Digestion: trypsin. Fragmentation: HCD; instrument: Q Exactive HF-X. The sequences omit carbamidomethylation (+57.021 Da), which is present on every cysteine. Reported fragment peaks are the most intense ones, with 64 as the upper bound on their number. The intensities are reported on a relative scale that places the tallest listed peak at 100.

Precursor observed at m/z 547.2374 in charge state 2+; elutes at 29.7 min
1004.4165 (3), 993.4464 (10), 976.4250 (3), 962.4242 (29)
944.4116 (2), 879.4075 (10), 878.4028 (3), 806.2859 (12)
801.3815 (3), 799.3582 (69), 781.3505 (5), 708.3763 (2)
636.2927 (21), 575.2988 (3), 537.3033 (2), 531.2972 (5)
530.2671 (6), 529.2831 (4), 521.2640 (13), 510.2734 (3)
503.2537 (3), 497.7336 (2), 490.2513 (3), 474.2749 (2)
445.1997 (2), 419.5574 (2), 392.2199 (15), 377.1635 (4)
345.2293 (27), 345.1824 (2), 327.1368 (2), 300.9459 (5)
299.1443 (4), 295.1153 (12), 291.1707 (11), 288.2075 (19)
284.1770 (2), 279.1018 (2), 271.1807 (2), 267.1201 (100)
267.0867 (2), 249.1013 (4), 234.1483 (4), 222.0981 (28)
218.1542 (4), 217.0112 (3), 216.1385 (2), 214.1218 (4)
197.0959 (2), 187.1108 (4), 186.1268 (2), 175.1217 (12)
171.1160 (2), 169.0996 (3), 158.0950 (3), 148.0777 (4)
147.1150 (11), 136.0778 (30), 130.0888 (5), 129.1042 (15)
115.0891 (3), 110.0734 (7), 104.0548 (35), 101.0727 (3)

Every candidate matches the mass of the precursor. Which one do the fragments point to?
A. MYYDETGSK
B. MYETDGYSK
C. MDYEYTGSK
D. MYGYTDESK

A, sequence MYYDETGSK. Number of matched b and y ions: 9 for A, 5 for B, 5 for C and 5 for D.

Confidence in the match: secure, 99%
Assigned peaks: a2+ at 267.1201; y7+ at 799.3582; imm(M) at 104.0548; imm(Y) at 136.0778; y8+ at 962.4242; y6+ at 636.2927; y1-H2O+ at 129.1042; y4+ at 392.2199; y5+ at 521.2640; b2+ at 295.1153; y1+ at 147.1150; y3+ at 291.1707; y7-H2O+ at 781.3505; y1-NH3+ at 130.0888; y2+ at 234.1483; internal YY-CO at 299.1443; y5-H2O+ at 503.2537; y8-H2O+ at 944.4116; internal YY at 327.1368; internal YD at 279.1018; y2-H2O+ at 216.1385